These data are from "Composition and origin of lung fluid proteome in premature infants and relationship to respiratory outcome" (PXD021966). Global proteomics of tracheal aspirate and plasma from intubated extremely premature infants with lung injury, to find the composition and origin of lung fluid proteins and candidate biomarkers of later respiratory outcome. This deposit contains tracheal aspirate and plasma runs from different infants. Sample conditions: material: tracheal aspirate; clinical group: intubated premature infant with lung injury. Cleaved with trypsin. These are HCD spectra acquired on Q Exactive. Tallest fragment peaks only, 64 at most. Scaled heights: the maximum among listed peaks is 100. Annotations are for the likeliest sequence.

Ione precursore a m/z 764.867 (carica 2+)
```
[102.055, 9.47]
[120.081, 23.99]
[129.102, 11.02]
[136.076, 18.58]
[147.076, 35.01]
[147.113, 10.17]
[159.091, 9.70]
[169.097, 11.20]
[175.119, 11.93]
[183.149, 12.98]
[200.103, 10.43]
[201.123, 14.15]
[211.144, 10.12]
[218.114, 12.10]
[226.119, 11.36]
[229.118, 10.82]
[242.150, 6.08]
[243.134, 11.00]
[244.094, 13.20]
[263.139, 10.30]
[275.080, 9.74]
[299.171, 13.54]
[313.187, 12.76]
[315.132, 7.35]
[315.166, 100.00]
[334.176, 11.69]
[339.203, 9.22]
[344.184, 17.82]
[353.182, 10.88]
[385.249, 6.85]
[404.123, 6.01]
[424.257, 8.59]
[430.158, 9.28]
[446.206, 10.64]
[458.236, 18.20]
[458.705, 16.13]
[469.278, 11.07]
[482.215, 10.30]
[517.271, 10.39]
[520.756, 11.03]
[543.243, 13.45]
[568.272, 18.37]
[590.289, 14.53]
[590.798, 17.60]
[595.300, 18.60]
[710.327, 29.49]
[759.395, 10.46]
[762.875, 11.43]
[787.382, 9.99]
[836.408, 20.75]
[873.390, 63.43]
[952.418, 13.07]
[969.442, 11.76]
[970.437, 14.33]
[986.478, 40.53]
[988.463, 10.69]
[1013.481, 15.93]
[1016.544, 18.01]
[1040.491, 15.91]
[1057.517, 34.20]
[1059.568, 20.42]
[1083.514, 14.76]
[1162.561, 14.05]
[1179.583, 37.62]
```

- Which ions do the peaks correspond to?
  y1 +R	175.12
y3 +C(cam)F	482.22
y4 +I	595.30
y5 +D	710.33
y6 +Y	873.39
y7 +L	986.48
y8 +A	1057.52
b2 +ID	229.12
b5 +NEA	543.24
y7-NH3	969.44
y8-NH3	1040.49
y8-NH3 2+	520.76
a2	201.12
a3	315.17
internal-NE	244.09
internal-NEA	315.13
internal-DNEA	430.16
imm. E	102.06
imm. F	120.08
imm. Y	136.08
y7-NH3 13C	970.44

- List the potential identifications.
  IDNEALYDIC(cam)FR
Certainty: 90%